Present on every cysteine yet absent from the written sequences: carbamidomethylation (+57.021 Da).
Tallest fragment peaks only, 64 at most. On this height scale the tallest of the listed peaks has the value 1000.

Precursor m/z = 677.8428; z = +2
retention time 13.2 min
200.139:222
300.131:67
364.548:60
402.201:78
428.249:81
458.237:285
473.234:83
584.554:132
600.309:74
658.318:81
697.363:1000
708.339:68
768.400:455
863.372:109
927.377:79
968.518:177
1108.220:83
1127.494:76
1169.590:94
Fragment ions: 458.237 (y4); 600.309 (y6); 697.363 (y7); 768.400 (y8); 968.518 (y9); 1169.590 (y11); 300.131 (b3); 658.318 (b6); 402.201 (NSK[Lactyl] internal); 473.234 (NSK[Lactyl]A internal)
Proposed sequence: GQNSK[Lactyl]APAAPADR
Confidence: 90%
Other possibilities: none
Mods: lactylation on K5 | Elemental formula: C55H91N19O21 | Backbone bonds with an ion: 7 of 12 | Residues the ladder does not order: G1-Q2, P10-R13

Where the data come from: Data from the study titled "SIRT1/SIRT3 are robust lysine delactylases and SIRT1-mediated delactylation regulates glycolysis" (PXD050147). The biological source of the sample is Homo sapiens. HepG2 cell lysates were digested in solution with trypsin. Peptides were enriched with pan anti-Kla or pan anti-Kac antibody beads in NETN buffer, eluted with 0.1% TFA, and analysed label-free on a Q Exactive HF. Enzymatic digestion was performed using trypsin. Instrument: Q Exactive HF (fragmentation by HCD).